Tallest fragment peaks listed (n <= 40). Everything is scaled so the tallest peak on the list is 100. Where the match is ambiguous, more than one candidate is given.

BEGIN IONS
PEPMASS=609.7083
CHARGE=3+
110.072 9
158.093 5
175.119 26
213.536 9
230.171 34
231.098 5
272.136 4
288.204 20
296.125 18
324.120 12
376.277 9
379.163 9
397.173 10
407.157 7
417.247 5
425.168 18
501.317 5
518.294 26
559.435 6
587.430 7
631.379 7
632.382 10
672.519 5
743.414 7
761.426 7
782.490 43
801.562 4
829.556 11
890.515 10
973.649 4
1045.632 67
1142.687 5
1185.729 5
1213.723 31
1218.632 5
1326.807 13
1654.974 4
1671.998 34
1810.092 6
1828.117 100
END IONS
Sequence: [TMT6plex]-K[TMT6plex]LETDPAIVINR (99%)
Mods: a TMT 6/10/11-plex tag on the N-terminus and a TMT 6/10/11-plex tag on K1
Backbone bonds with an ion: 7 of 11
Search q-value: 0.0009
Cleavage: one end was not made by the enzyme
Peaks accounted for:
158.09 y1-NH3
175.12 y1
230.17 intact tag
272.14 y2-NH3
501.32 y4
559.44 a1
587.43 b1
672.52 a2
782.49 y7
801.56 a3
829.56 b3
1045.63 b5
1142.69 b6
1185.73 a7
1213.72 b7
1326.81 b8

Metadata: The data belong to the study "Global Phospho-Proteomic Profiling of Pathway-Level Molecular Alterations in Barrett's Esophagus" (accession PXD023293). Biological source: Homo sapiens. Conditions of this sample: material: esophageal biopsy; multiplexed: Barrett's esophagus, paired adjacent normal and non-Barrett's control biopsies. The sample was digested using trypsin. The instrument used was Q Exactive HF-X. Multiply charged fragments may be listed at their singly charged m/z, since the data were charge-deconvoluted.